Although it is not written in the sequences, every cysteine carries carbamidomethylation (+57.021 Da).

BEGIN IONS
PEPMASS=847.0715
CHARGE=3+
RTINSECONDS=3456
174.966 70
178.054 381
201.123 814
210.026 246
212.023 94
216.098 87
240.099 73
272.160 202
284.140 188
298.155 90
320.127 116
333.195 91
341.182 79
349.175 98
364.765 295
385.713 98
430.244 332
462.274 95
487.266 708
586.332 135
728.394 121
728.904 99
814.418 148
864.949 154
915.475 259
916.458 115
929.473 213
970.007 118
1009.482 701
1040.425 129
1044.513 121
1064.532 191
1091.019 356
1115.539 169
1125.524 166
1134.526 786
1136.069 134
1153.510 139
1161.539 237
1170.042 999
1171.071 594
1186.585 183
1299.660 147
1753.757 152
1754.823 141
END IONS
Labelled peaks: 333.195 y2 +WK; 430.244 y3 +P; 487.266 y4 +G; 586.332 y5 +V; 814.418 y7 +NN; 915.475 y8 +T; 1044.513 y9 +E; 1115.539 y10 +A; 1186.585 y11 +A; 1299.660 y12 +L; 728.394 y13^2 +R; 864.949 y15^2 +SW; 929.473 y16^2 +E; 1009.482 y17^2 +C; 1091.019 y18^2 +Y; 1134.526 y19^2 +S; 1170.042 y20^2 +A; 201.123 b2 +SI; 272.160 b3 +A; 1125.524 y19-H2O^2; 1161.539 y20-NH3^2; 341.182 b4-H2O; 216.098 int. TN; 284.140 int. PW
Assignment: SIASYCESWRLAAETNNVGPWK 99%
Modifications: only the fixed ones
Elemental formula: C112H167N31O35S
Calculated mass: 2538.1962 Da
Precursor mass error: -1.4 ppm
Bonds covered: 17 of 21
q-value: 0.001
Measured neutral mass: 2538.193 Da
Peptide ends: one end was not made by the enzyme
Residues the ladder does not order: S1-I2, S8-W9, W21-K22

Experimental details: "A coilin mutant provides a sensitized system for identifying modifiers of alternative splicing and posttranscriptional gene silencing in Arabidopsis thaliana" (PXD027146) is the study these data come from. The sample was obtained from Arabidopsis thaliana. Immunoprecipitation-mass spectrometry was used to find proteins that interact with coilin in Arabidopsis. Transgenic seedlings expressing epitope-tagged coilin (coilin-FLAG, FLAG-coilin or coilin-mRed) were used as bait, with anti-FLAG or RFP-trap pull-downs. Recorded for this sample: strain: Col-0; material: seedlings; time: 2 weeks old. Digestion: trypsin. Instrument and fragmentation method: Q Exactive, HCD.